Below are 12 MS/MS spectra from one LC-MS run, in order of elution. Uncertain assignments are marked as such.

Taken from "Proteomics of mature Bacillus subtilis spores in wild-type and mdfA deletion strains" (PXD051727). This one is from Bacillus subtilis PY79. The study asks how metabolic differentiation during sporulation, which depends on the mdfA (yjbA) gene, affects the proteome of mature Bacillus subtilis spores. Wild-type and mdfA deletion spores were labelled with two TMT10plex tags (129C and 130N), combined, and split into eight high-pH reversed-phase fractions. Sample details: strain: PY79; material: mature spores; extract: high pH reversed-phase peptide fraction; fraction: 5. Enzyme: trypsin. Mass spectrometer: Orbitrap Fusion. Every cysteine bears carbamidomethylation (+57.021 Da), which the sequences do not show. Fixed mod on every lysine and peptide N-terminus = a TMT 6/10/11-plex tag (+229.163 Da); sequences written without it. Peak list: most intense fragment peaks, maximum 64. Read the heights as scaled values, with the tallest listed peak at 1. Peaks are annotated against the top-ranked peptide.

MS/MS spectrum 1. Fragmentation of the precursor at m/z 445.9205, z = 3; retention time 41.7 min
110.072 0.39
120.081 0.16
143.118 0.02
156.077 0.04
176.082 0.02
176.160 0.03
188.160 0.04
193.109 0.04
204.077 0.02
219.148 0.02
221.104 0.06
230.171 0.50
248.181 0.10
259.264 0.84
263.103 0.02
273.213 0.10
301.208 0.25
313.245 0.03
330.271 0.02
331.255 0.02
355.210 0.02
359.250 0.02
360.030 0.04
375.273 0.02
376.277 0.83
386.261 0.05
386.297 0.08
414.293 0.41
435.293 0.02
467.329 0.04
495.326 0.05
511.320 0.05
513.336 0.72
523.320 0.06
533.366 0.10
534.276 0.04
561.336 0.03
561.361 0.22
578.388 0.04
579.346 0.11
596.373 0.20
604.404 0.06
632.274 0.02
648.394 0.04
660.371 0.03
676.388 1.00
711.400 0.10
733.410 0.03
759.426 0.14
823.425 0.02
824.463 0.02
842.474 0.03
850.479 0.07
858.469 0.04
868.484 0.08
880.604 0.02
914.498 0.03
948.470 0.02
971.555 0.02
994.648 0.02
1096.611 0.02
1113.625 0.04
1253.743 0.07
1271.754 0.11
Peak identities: 110.072 [imm. H], 120.081 [imm. F], 230.171 [tag ion], 263.103 [internal FD], 273.213 [a1], 301.208 [b1], 359.250 [y1-NH3], 376.277 [y1], 386.297 [a2], 414.293 [b2], 495.326 [y2-H2O], 513.336 [y2], 533.366 [a3], 561.361 [b3], 596.373 [y3-CH4SO], 648.394 [a4], 660.371 [y3], 676.388 [b4], 711.400 [y4-CH4SO], 759.426 [b5-CH4SO], 823.425 [b5], 858.469 [y5-CH4SO], 971.555 [y6-CH4SO]
Leading candidate: ALFDM[Oxidation]HK
Posterior probability: 0.99
Competing matches: none in contention

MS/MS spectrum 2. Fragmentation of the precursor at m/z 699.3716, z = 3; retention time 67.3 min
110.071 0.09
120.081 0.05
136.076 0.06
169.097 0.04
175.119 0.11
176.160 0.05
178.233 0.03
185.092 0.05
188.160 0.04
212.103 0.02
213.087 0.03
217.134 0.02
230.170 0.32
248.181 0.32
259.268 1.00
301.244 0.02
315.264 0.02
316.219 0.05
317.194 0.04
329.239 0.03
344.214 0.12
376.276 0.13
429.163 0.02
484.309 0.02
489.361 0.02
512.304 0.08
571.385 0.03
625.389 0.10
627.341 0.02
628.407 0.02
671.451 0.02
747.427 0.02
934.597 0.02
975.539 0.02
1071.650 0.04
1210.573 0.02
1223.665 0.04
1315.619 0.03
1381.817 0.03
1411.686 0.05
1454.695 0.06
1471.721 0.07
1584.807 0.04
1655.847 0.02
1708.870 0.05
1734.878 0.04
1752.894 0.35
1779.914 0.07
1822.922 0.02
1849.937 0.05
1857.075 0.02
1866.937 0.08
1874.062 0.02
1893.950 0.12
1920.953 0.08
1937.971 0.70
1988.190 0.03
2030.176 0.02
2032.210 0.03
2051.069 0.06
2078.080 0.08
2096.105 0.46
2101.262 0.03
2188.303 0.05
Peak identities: 120.081 [imm. F], 175.119 [y1], 230.170 [tag ion], 316.219 [a1], 317.194 [y3], 344.214 [b1], 484.309 [a3], 512.304 [b3], 625.389 [b4], 1210.573 [y11-NH3], 1454.695 [y13-NH3], 1471.721 [y13], 1584.807 [y14], 1655.847 [y15], 1734.878 [y16-H2O], 1752.894 [y16], 1779.914 [b14], 2096.105 [parent]
Leading candidate: NPALPFTTSTLQQEAAR with a sodium ion in place of a proton (+21.982 Da) (unlocalised)
Posterior probability: 0.40
Competing matches: none in contention

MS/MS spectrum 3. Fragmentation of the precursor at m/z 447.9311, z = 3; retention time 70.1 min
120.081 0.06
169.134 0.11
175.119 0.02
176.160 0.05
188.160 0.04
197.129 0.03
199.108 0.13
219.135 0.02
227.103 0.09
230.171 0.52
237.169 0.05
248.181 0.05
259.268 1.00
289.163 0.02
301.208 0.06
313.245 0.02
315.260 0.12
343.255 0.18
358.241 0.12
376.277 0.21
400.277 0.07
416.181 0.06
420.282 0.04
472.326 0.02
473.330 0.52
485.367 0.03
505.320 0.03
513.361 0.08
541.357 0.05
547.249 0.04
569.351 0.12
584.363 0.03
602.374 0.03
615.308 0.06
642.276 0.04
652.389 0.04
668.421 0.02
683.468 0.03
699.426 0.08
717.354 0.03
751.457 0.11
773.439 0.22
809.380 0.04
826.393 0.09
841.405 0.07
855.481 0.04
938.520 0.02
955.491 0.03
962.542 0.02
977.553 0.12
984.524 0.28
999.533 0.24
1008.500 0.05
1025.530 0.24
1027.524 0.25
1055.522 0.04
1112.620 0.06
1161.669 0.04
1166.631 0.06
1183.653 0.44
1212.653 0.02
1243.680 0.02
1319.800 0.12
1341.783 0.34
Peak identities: 120.081 [imm. F], 230.171 [tag ion], 315.260 [a1], 343.255 [b1], 376.277 [y1], 541.357 [a3], 569.351 [b3], 668.421 [b4], 773.439 [y4], 999.533 [y6], 1341.783 [parent]
Leading candidate: LPEVFEK and a sodium ion in place of a proton (+21.982 Da), position not fixed by the fragments
Posterior probability: 0.90
Competing matches: none in contention

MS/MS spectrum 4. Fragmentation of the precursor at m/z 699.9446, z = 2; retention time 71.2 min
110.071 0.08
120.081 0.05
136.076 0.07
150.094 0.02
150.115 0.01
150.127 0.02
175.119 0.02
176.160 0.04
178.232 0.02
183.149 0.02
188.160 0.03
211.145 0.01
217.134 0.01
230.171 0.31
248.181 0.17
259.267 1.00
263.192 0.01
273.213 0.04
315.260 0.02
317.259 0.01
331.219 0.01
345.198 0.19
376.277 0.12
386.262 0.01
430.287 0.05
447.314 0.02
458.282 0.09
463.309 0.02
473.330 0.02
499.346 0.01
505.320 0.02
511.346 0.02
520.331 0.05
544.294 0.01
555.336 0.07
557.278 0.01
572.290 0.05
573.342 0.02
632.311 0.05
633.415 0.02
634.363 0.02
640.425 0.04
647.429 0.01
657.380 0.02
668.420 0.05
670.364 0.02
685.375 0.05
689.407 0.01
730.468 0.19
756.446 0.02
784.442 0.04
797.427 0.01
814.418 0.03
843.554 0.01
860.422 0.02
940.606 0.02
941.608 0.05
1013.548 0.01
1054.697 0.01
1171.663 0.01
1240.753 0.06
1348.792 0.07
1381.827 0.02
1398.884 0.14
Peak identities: 230.171 [tag ion], 345.198 [b1], 376.277 [y1], 430.287 [a2], 458.282 [b2], 463.309 [y2], 520.331 [y3], 555.336 [b3], 633.415 [y4], 640.425 [a4], 668.420 [b4], 730.468 [y5], 843.554 [y6], 940.606 [y7], 941.608 [y7 iso1]
Leading candidate: DLPIPLGSK selected as M+1
Posterior probability: 0.99
Competing matches: none in contention

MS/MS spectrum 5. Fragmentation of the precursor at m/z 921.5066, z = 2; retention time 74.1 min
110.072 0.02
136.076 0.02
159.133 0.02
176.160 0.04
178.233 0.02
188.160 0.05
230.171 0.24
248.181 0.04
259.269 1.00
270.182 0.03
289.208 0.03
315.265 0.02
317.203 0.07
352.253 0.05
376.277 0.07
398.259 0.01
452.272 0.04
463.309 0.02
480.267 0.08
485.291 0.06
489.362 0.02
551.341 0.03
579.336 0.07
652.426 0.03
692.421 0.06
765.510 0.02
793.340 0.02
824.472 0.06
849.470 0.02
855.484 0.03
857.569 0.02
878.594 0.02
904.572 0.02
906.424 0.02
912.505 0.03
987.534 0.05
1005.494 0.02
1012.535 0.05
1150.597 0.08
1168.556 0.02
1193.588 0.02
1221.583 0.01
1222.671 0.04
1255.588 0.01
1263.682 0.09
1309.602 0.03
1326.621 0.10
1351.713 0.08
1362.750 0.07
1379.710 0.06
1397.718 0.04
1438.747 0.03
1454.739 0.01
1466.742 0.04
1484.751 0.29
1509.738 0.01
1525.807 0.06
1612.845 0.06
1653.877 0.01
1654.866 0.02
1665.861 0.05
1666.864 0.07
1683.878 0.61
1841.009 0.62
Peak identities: 136.076 [imm. Y], 230.171 [tag ion], 289.208 [a1], 317.203 [b1], 376.277 [y1], 452.272 [a2], 463.309 [y2], 480.267 [b2], 551.341 [a3], 579.336 [b3], 692.421 [b4], 824.472 [y5], 855.484 [b5], 912.505 [parent-H2O++], 987.534 [y6], 1150.597 [y7], 1263.682 [y8], 1351.713 [a9], 1362.750 [y9], 1379.710 [b9], 1438.747 [a10], 1466.742 [b10], 1525.807 [y10]
Leading candidate: SYVLYYPIESK with a sodium ion in place of a proton (+21.982 Da); the site is not settled
Posterior probability: 0.90
Competing matches: none in contention

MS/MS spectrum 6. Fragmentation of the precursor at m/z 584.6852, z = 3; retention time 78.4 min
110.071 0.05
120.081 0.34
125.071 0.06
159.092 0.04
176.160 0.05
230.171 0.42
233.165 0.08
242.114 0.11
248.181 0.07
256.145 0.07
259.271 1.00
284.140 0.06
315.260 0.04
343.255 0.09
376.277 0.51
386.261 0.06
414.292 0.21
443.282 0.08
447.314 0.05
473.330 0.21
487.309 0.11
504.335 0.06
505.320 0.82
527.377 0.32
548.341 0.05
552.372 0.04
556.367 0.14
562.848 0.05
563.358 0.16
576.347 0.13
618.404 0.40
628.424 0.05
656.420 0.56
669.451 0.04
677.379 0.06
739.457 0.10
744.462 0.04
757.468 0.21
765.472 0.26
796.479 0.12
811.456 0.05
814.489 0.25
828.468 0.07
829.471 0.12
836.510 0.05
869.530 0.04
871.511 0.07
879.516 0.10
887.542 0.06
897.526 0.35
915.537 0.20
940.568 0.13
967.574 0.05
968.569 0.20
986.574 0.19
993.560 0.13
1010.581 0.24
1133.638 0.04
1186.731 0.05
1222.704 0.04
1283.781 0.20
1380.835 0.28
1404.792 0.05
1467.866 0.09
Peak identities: 120.081 [imm. F], 230.171 [tag ion], 315.260 [a1], 343.255 [b1], 376.277 [y1], 414.292 [b2], 487.309 [y2-H2O], 505.320 [y2], 527.377 [b3], 618.404 [y3], 628.424 [a4], 656.420 [b4], 739.457 [b5-H2O], 757.468 [b5], 765.472 [y4], 796.479 [b6-H2O], 814.489 [b6], 836.510 [y5], 887.542 [a7], 897.526 [b7-H2O], 915.537 [b7], 968.569 [b8-H2O], 986.574 [b8], 1133.638 [b9]
Leading candidate: LALETGTAFIEK selected as M+1
Posterior probability: 0.99
Competing matches: none in contention

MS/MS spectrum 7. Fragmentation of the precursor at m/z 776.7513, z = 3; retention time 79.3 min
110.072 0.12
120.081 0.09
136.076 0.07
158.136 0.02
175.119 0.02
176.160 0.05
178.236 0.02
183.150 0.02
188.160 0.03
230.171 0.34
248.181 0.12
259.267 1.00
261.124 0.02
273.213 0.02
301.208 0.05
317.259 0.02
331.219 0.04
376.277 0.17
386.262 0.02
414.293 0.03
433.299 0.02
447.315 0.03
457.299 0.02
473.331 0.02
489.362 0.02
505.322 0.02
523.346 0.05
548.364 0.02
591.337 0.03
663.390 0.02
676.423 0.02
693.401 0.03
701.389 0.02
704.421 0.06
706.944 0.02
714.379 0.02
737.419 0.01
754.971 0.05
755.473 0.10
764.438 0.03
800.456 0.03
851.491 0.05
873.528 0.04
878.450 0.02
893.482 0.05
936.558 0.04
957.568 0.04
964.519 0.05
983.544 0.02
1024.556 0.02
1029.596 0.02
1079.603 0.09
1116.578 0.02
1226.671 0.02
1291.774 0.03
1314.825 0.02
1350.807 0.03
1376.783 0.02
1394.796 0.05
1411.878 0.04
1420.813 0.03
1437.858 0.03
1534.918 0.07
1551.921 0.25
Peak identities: 110.072 [imm. H], 120.081 [imm. F], 136.076 [imm. Y], 230.171 [tag ion], 331.219 [b1], 376.277 [y1], 505.322 [y2], 591.337 [b3], 676.423 [a4], 693.401 [y4], 704.421 [b4], 764.438 [y5], 851.491 [b5], 893.482 [y6], 964.519 [y7], 1079.603 [b7], 1226.671 [b8]
Leading candidate: TPYIFIDFHAEATSEK selected as M+1
Posterior probability: 0.99
Competing matches: none in contention

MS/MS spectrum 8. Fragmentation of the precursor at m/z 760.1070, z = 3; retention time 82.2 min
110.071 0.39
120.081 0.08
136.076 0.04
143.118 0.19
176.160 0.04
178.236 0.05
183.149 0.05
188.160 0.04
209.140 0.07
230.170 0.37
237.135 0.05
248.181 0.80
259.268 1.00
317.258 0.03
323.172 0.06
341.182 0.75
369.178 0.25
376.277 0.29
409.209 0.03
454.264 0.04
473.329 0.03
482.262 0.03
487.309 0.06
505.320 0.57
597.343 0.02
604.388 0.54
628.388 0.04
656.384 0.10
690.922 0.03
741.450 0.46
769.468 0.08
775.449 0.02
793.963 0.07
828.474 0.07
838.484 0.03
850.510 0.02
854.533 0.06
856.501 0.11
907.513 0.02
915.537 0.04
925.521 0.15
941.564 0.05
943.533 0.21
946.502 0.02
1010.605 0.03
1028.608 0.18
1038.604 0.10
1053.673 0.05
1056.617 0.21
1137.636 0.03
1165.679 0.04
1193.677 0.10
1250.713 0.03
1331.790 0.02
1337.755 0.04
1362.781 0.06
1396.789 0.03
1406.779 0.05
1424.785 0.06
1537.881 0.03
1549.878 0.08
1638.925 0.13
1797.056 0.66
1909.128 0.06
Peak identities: 110.071 [imm. H], 230.170 [tag ion], 376.277 [y1], 487.309 [y2-H2O], 505.320 [y2], 604.388 [y3], 741.450 [y4], 775.449 [y12-H2O++], 854.533 [y5], 941.564 [y6], 1137.636 [b9], 1250.713 [b10], 1337.755 [b11], 1396.789 [a12], 1406.779 [b12-H2O], 1424.785 [b12], 1537.881 [b13], 1549.878 [y12-H2O]
Leading candidate: Q[Ammonia-loss]SGIIPISELSSLHVEK
Posterior probability: 0.65
Competing matches: none in contention

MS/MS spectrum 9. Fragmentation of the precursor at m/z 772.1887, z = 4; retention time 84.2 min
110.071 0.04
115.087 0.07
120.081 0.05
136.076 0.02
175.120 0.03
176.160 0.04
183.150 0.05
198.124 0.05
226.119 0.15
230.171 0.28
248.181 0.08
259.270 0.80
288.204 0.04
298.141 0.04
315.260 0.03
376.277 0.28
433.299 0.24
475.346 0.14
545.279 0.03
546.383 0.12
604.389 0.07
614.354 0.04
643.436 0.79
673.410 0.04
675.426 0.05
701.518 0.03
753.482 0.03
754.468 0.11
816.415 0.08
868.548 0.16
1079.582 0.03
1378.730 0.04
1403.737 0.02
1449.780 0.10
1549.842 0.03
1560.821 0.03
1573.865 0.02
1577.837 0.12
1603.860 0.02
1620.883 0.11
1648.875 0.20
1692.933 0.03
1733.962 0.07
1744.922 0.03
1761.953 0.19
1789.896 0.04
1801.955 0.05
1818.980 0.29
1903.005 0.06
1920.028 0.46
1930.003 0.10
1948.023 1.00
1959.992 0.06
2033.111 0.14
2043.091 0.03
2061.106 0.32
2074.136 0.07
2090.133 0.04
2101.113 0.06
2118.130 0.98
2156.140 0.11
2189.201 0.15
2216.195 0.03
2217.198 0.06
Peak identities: 120.081 [imm. F], 198.124 [internal PQ-CO], 226.119 [internal PQ], 230.171 [tag ion], 376.277 [y1], 433.299 [y2], 545.279 [b3], 546.383 [y3], 643.436 [y4], 816.415 [b5], 868.548 [y6], 1449.780 [b8], 1549.842 [a9], 1560.821 [b9-NH3], 1577.837 [b9], 1620.883 [a10], 1648.875 [b10], 1733.962 [a11], 1744.922 [b11-NH3], 1761.953 [b11], 1801.955 [b12-NH3], 1818.980 [b12], 1920.028 [a13], 1930.003 [b13-H2O], 1948.023 [b13], 2033.111 [a14], 2043.091 [b14-H2O], 2061.106 [b14], 2090.133 [a15], 2101.113 [b15-NH3], 2118.130 [b15], 2189.201 [a16], 2217.198 [b16]
Leading candidate: AEDRDKFEQALGELGVPQPLGK selected as M+1
Posterior probability: 0.99
Competing matches: none in contention

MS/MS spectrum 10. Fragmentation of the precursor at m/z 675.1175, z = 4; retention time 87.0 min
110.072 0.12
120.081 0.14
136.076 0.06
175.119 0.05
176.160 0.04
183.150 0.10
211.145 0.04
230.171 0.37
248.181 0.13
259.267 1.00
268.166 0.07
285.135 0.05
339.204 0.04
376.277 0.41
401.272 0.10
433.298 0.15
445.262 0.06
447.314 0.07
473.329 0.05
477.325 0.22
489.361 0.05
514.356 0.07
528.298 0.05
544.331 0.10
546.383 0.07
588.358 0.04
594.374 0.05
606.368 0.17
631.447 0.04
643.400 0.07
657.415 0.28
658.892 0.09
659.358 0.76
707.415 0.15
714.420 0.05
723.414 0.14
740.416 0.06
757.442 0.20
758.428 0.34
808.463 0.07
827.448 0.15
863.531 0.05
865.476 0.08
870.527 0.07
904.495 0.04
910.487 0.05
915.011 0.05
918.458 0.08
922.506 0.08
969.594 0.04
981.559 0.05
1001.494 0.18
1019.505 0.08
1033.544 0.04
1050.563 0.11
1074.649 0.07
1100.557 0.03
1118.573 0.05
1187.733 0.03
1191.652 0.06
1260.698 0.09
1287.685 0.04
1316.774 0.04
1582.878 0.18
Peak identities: 120.081 [imm. F], 183.150 [internal PL-CO], 211.145 [internal PL], 230.171 [tag ion], 268.166 [internal PLG], 339.204 [internal PLGA], 376.277 [y1], 445.262 [b3], 477.325 [y2], 544.331 [b4], 588.358 [y3-H2O], 606.368 [y3], 659.358 [b5], 707.415 [y4], 740.416 [b6-H2O], 758.428 [b6], 808.463 [y5], 904.495 [y6-H2O], 918.458 [b7], 922.506 [y6], 1001.494 [b8-H2O], 1019.505 [b8], 1033.544 [y8-NH3], 1050.563 [y8], 1100.557 [b9-H2O], 1118.573 [b9], 1260.698 [y10]
Leading candidate: GTGVDVCTVIGFPLGANTTETK selected as M+2
Posterior probability: 0.99
Competing matches: none in contention

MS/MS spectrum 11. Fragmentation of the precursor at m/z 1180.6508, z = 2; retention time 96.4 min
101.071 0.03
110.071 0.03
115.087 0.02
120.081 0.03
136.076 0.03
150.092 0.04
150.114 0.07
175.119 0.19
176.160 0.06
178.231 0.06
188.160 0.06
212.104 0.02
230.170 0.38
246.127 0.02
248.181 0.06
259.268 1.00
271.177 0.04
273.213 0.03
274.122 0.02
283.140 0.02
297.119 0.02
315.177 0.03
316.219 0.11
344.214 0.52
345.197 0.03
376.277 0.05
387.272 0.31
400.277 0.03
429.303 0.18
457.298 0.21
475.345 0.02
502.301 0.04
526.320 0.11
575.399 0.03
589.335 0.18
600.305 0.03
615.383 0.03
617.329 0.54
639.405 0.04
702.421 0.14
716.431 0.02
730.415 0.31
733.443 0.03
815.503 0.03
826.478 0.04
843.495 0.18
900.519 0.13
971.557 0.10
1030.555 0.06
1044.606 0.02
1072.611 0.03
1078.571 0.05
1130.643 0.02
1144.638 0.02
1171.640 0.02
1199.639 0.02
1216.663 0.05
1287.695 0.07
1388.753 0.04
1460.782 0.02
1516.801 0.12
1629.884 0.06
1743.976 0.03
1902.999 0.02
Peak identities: 101.071 [imm. Q], 175.119 [y1], 230.170 [tag ion], 246.127 [internal IC-CO], 271.177 [y2-NH3], 274.122 [internal IC], 316.219 [a1], 344.214 [b1], 387.272 [y3], 429.303 [a2], 457.298 [b2], 502.301 [y4], 589.335 [a3], 600.305 [b3-NH3], 615.383 [y5], 617.329 [b3], 702.421 [a4], 716.431 [y6], 730.415 [b4], 815.503 [a5], 826.478 [b5-NH3], 843.495 [b5], 900.519 [b6], 971.557 [b7], 1030.555 [y9], 1044.606 [a8], 1072.611 [b8], 1171.640 [parent-NH3++], 1199.639 [b10-NH3], 1216.663 [b10], 1287.695 [y12], 1388.753 [y13], 1516.801 [y15], 1629.884 [y16], 1902.999 [y18]
Leading candidate: NICLLGATGSIGEQTLDVLR selected as M+1
Posterior probability: 0.99
Competing matches: none in contention

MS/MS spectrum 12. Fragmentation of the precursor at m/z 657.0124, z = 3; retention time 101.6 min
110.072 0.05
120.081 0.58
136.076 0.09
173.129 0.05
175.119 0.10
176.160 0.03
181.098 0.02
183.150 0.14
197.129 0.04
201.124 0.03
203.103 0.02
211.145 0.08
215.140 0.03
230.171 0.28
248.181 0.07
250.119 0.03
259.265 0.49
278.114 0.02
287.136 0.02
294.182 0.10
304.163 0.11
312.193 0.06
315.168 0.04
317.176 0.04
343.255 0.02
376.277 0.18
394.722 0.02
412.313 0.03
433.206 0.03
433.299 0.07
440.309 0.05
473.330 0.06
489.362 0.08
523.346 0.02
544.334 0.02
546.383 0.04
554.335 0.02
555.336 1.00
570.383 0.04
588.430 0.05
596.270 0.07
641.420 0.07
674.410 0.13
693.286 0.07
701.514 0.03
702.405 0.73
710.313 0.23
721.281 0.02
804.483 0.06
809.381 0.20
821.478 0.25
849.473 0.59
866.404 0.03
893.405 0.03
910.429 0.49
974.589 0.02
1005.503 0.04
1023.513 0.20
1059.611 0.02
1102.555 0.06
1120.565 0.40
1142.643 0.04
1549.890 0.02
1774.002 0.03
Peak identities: 120.081 [imm. F], 136.076 [imm. Y], 173.129 [internal TV-CO], 175.119 [y1], 183.150 [internal PL-CO], 197.129 [internal LT-H2O], 201.124 [internal TV], 211.145 [internal PL], 215.140 [internal LT], 230.171 [tag ion], 250.119 [internal NY-CO], 278.114 [internal NY], 287.136 [y2-NH3], 294.182 [internal PLT-H2O], 304.163 [y2], 312.193 [internal PLT], 315.168 [internal TVN], 412.313 [a2], 433.206 [y3], 440.309 [b2], 555.336 [b3], 596.270 [y4], 674.410 [a4], 693.286 [y5-NH3], 702.405 [b4], 710.313 [y5], 809.381 [y6], 821.478 [a5], 849.473 [b5], 893.405 [y7-NH3], 910.429 [y7], 1005.503 [y8-H2O], 1023.513 [y8], 1059.611 [b7], 1102.555 [y9-H2O], 1120.565 [y9], 1142.643 [b8-H2O]
Leading candidate: PLDFFPLTVNYEER
Posterior probability: 0.99
Competing matches: none in contention